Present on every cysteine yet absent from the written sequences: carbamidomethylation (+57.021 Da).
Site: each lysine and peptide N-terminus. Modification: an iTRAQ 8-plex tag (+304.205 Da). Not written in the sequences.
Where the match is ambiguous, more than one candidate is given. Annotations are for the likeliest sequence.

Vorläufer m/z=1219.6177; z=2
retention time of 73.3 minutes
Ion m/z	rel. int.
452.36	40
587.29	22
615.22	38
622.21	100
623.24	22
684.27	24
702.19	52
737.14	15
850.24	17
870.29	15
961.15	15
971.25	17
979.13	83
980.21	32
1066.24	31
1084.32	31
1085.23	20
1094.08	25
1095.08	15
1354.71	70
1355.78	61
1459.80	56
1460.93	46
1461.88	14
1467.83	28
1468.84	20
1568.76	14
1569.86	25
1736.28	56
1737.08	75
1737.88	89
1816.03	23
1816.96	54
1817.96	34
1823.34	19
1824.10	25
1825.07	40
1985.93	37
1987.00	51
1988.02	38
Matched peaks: 452.36 -> b1, 587.29 -> a2, 615.22 -> b2, 622.21 -> y5, 623.24 -> y5 13C, 684.27 -> b3-H2O, 702.19 -> b3, 737.14 -> y6, 850.24 -> y7, 870.29 -> b5, 971.25 -> b6, 1354.71 -> y11, 1355.78 -> y11 13C, 1459.80 -> b10, 1460.93 -> b10 13C, 1467.83 -> y12, 1468.84 -> y12 13C, 1568.76 -> y13, 1737.08 -> y15, 1816.96 -> b13, 1817.96 -> b13 13C, 1824.10 -> y16, 1987.00 -> y17, 1988.02 -> y17 13C
Candidate: FYSPATIFIDEIDSICSR
Reliability: 0.99
Bond coverage: 10 of 17
Protein: Katanin p60 ATPase-containing subunit A1 (Katna1, Q6E0V2)
Neutral mass: 2437.221 Da

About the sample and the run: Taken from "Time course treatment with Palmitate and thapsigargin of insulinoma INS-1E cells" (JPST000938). Sampled organism(s): Rattus rattus. Sample details: material: INS-1E insulinoma cells; strain: INS-1E. Proteins were cut into peptides with trypsin. Recorded with CID fragmentation (instrument: LTQ Orbitrap Velos). MS2 resolution: low (0.5 m/z tolerance).